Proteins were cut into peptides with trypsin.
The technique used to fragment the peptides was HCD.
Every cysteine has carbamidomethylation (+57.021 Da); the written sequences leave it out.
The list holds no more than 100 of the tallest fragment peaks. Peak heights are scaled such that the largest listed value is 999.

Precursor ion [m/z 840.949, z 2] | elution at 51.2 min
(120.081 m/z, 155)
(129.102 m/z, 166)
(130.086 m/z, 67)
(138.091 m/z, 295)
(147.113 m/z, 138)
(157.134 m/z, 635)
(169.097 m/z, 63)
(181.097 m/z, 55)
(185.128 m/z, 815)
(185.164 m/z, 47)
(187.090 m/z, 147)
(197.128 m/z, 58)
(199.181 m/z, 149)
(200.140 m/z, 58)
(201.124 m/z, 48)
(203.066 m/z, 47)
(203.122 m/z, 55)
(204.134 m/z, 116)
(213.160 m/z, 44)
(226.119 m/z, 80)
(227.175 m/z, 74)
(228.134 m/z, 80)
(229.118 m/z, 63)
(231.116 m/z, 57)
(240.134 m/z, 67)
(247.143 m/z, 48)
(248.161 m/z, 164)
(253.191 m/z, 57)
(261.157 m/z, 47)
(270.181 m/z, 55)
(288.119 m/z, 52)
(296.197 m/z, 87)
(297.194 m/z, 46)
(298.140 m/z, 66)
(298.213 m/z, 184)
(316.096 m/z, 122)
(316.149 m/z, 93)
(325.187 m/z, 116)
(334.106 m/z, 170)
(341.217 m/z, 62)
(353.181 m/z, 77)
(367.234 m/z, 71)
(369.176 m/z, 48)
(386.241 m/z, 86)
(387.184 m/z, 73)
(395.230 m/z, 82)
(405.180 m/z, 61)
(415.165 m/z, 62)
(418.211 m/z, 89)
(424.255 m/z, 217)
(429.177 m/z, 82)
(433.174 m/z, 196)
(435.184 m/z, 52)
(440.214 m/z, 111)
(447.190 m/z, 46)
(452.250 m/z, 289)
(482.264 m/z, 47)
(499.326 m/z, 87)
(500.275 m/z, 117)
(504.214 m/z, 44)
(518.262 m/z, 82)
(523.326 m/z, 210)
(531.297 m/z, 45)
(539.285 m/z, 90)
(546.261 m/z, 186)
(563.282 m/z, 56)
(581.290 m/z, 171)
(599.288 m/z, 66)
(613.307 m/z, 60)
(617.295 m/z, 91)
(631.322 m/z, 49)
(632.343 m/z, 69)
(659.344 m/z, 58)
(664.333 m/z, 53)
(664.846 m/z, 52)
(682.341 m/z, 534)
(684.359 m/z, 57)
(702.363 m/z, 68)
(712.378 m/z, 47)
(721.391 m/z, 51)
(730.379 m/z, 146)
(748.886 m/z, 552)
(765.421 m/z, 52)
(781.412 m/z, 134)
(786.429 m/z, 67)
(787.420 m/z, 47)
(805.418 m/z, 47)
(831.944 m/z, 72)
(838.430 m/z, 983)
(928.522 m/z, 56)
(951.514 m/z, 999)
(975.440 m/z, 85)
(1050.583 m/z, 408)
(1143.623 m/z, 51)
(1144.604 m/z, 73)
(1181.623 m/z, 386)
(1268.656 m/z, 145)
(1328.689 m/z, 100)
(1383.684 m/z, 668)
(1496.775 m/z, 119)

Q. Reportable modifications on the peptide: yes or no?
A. Yes, modified as follows: deamidation on N4.

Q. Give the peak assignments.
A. 951.51 -> y9; 838.43 -> y8; 185.13 -> b2; 1383.68 -> y13; 157.13 -> a2; 748.89 -> y14^2+; 682.34 -> y6; 1050.58 -> y10; 1181.62 -> y11; 452.25 -> y4; 433.17 -> int(N[+0.9840]SMV); 298.21 -> b3; 581.29 -> y5; 334.11 -> int(N[+0.9840]SM); 129.10 -> y1-H2O; 248.16 -> y2; 120.08 -> immonium F; 199.18 -> int(LL-CO); 730.38 -> b7; 1268.66 -> y12; 147.11 -> y1; 781.41 -> y7; 316.10 -> int(N[+0.9840]SM-H2O); 1496.78 -> y14; 500.28 -> b5; 316.15 -> int(LN[+0.9840]S); 395.23 -> y3; 227.18 -> int(LL); 831.94 -> parent-H2O^2+; 130.09 -> y1-NH3; 298.14 -> int(LN[+0.9840]S-H2O); 229.12 -> int(LN[+0.9840]); 613.31 -> b6-H2O; 231.12 -> int(MV); 563.28 -> y5-H2O; 203.12 -> int(MV-CO); 270.18 -> int(VIG); 664.33 -> y6-H2O; 435.18 -> int(TEGF); 288.12 -> int(TEG); 201.12 -> int(VT); 185.16 -> int(VI-CO); 482.26 -> b5-H2O; 203.07 -> int(N[+0.9840]S); 447.19 -> int(LN[+0.9840]SM); 213.16 -> int(VI)

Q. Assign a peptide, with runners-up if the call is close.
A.
1. ALLN[+0.9840]SMVIGVTEGFTK (confidence 0.99)

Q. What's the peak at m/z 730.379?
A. m/z 730.379 is labelled b7, which refers to the first 7 residues (ALLNSMV), charge 1+.

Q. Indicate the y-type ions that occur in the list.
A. y1, y2, y3, y4, y5, y6, y7, y8, y9, y10, y11, y12, y13 and y14.

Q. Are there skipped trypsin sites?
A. No, none.